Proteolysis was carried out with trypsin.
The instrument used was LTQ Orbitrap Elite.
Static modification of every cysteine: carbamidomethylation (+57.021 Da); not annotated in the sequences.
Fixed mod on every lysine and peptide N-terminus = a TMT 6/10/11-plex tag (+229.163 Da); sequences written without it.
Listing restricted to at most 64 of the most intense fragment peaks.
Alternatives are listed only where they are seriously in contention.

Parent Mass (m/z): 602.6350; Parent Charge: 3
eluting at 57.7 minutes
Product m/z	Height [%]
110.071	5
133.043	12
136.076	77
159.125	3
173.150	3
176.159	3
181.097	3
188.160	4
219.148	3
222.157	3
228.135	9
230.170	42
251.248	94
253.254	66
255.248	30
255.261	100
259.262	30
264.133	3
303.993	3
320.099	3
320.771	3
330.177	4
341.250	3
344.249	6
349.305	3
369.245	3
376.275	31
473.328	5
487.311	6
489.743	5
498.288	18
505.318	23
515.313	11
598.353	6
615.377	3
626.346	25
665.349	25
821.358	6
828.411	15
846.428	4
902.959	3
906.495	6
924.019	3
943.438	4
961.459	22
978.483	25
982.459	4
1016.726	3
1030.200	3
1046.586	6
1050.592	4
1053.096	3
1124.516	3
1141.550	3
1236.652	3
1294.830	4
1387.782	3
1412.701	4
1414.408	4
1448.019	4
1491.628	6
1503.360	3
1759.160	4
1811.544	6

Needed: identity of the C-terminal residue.
Lysine, symbol K.

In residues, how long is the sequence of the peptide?
It contains 10 residues.

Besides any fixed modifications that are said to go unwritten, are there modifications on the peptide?
Nope.

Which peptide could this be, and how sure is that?
REQYGDYCEK
Reliability: high, 99%

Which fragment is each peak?
133.043 imm. C(cam), 136.076 imm. Y, 230.170 cleaved tag, 376.275 y1, 489.743 b6^2+, 498.288 b2-NH3, 505.318 y2, 515.313 b2, 615.377 a3, 626.346 b3-NH3, 665.349 y3, 828.411 y4, 846.428 b5-NH3, 943.438 y5, 961.459 b6-NH3, 978.483 b6, 1124.516 b7-NH3, 1141.550 b7

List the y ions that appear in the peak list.
y1, y2, y3, y4 and y5.